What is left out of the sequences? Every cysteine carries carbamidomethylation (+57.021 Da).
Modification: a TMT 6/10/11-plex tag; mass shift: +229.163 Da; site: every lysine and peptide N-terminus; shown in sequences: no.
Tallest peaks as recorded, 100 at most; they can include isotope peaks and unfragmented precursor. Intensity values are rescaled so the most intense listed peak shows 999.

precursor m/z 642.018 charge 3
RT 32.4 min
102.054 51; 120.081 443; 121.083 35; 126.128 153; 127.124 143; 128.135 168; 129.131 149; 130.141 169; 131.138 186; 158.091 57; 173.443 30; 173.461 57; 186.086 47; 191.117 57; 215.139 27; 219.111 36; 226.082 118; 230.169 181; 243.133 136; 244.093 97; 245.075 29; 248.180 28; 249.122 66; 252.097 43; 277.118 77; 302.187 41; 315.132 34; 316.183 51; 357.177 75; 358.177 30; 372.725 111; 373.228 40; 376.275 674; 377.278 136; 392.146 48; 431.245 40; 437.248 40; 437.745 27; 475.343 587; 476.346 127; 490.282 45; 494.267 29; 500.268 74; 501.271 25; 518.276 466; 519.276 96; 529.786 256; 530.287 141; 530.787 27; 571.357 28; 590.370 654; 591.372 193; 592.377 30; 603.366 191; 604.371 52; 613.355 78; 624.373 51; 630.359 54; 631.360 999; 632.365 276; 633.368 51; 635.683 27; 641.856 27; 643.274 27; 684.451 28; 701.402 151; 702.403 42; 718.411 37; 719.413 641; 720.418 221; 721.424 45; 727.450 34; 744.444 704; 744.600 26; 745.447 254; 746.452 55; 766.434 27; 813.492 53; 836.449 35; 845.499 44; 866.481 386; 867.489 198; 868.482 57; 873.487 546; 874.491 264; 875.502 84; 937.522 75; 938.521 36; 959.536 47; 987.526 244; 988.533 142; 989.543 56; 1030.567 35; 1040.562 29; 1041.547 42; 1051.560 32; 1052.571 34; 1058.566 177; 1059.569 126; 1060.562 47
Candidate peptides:
- SNSILENAFEDVK | 99%
Modified residues: only the fixed ones
Elemental formula: C79[13C]8H140N18[15N]2O28
Backbone bonds with an ion: 11 of 12
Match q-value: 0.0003
Neutral mass: 1923.032 Da
Order taken from the database: S1-N2
Explained peaks: imm(E) 102.054; imm(F) 120.081; imm(F) 13C 121.083; reporter ion 126.128; reporter ion 127.124; reporter ion 128.135; reporter ion 129.131; reporter ion 130.141; reporter ion 131.138; int. NA-CO 158.091; int. NA 186.086; int. AF-CO 191.117; int. LE-CO 215.139; int. AF 219.111; int. EN-H2O 226.082; tag ion 230.169; int. LE 243.133; int. EN 244.093; int. ED 245.075; int. FE-CO 249.122; int. FE 277.118; int. ENA 315.132; int. LEN 357.177; int. LEN 13C 358.177; y_1 376.275; y_1 13C 377.278; int. FED 392.146; b_2 431.245; y_2 475.343; y_2 13C 476.346; a_3 490.282; b_3-H2O 500.268; b_3-H2O 13C 501.271; b_3 518.276; b_3 13C 519.276; y_3 590.370; y_3 13C 591.372; y_3 13C2 592.377; a_4 603.366; a_4 13C 604.371; b_4-H2O 613.355; b_4 631.360; b_4 13C 632.365; b_4 13C2 633.368; y_4-H2O 701.402; y_4-H2O 13C 702.403; y_4 719.413; y_4 13C 720.418; y_4 13C2 721.424; b_5 744.444; b_5 13C 745.447; b_5 13C2 746.452; y_5 866.481; y_5 13C 867.489; b_6 873.487; b_6 13C 874.491; b_6 13C2 875.502; y_6 937.522; y_6 13C 938.521; a_7 959.536; b_7 987.526; b_7 13C 988.533; b_7 13C2 989.543; a_8 1030.567; b_8-H2O 1040.562; b_8-NH3 1041.547; y_7 1051.560; y_7 13C 1052.571; b_8 1058.566; b_8 13C 1059.569

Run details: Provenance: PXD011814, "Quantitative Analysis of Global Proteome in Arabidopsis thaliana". Species: Arabidopsis thaliana. Protein digestion was performed with trypsin. Instrument: Q Exactive (fragmentation by HCD).